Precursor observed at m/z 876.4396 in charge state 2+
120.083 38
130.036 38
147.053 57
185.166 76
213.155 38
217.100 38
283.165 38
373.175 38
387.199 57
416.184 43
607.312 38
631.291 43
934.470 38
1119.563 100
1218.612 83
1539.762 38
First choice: VIC(+71.04)FVDVSTLNVEDK
Probability: 40%
Other candidates: something else, probability 60%
Observed mass: 1750.865 Da
Ions assigned: 1119.563 = y10; 1218.612 = y11; 185.166 = a2; 387.199 = b3; 120.083 = F immonium; 373.175 = y3-H2O; 934.470 = b8; 1539.762 = y13

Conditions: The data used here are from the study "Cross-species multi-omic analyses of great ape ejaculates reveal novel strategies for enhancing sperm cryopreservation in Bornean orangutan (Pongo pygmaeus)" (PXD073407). The study's record names Pan troglodytes and Pongo pygmaeus. Sample details: material: sperm cells. Peptides were generated by digestion with trypsin. Instrument of acquisition: Orbitrap Fusion.